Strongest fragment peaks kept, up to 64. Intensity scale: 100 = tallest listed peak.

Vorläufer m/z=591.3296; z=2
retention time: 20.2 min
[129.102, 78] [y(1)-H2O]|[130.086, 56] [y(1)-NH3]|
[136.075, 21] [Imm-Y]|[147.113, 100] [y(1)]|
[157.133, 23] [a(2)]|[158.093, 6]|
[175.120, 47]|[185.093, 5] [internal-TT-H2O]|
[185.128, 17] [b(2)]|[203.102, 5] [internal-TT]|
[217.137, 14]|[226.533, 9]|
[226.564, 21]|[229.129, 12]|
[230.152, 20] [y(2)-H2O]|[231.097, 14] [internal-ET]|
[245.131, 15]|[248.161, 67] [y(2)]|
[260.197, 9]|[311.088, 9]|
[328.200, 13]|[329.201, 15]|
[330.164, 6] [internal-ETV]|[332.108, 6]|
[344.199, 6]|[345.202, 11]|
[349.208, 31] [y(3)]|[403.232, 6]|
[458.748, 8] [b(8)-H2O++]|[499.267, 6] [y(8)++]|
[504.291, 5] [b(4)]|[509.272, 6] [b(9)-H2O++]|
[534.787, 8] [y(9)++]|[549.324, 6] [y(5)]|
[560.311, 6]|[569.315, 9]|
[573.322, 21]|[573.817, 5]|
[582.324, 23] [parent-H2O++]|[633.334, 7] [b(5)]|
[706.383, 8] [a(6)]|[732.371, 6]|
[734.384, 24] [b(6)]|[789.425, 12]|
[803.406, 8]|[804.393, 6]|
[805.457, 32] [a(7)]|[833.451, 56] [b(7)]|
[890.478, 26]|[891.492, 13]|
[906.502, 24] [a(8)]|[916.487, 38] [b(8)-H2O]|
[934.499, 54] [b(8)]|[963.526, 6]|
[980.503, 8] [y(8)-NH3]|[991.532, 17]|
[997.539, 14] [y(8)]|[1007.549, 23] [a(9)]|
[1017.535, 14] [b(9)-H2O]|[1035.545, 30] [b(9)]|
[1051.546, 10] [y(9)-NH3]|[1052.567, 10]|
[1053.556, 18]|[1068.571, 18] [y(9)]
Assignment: IAYRETVTTK, 0.99
Modifications: none
Share of listed intensity explained: 71%
Bond coverage: 8 of 9
Source protein: Elongation factor G (Ferpe_0029, H9U9J8)
Organism: Fervidobacterium pennivorans

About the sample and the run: Species of origin: Fervidobacterium pennivorans DSM 9078. Conditions of this sample: strain: DSM 9078; genome: CP003260. Protease for the digest: trypsin. Spectrometer: Orbitrap Exploris 480.